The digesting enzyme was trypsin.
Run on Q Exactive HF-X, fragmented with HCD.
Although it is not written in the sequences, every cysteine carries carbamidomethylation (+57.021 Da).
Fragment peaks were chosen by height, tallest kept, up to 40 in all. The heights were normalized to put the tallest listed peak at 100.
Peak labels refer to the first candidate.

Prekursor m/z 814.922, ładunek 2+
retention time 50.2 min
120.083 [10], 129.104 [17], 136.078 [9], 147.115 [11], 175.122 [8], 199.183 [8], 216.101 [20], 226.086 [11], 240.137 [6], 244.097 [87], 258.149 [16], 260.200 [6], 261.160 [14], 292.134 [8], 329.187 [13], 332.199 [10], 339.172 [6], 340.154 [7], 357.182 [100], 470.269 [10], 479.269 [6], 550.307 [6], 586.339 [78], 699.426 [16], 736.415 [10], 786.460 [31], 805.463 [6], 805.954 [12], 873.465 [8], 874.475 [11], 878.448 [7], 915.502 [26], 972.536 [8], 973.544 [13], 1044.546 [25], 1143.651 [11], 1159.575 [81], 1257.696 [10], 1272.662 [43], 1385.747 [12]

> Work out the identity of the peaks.
175.12 y1 +R
586.34 y5
699.43 y6 +L
786.46 y7 +S
915.50 y8 +E
1044.55 y9 +E
1159.58 y10 +D
1272.66 y11 +I
1385.75 y12 +L
244.10 b2 +NE
357.18 b3 +L
470.27 b4 +I
226.09 b2-H2O
339.17 b3-H2O
340.15 b3-NH3
216.10 a2
329.19 a3

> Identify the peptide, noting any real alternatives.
{"NELIDEESLPNSLR": 0.99}
Probably mixed in: VGTLNGIVHSVAFANK, 2+, precursor 813.97. Ions: y1 147.12, b3 258.15, y2 261.16, y3 332.20, y4 479.27, y5 550.31, y8 873.47, y9 972.54